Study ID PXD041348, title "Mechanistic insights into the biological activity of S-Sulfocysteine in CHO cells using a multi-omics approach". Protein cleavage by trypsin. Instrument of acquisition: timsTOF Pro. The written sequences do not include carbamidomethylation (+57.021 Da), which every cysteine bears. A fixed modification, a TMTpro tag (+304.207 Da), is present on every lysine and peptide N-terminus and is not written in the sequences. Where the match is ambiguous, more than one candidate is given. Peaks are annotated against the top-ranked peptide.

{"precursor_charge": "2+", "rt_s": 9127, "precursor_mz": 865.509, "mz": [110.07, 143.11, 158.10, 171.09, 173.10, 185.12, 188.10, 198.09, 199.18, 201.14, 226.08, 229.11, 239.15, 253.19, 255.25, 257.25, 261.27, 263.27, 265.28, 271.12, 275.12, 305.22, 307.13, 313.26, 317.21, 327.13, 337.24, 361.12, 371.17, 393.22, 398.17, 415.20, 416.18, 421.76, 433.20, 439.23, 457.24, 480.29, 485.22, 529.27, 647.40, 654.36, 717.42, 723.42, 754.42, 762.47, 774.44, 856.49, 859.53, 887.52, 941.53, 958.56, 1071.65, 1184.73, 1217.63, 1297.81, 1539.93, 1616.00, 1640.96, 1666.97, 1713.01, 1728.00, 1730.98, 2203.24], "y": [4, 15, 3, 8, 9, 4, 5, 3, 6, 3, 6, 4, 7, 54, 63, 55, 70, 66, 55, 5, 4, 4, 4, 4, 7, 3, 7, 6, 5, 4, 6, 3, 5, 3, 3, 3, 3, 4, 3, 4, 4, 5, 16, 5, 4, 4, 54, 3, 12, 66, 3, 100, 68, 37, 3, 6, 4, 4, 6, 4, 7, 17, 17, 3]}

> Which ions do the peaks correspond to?
415.20 [y4-H2O]; 416.18 [y4-NH3]; 433.20 [y4]; 457.24 [IQNT internal]; 529.27 [y5-NH3]; 717.42 [b5]; 774.44 [b6]; 856.49 [parent-H2O++]; 859.53 [a7]; 887.52 [b7]; 941.53 [b8-NH3]; 958.56 [b8]; 1071.65 [b9]; 1184.73 [b10]; 1297.81 [b11]; 1539.93 [b13]; 1640.96 [b14]

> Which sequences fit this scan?
IGGGQGIALIIQNTA, almost certain, 99%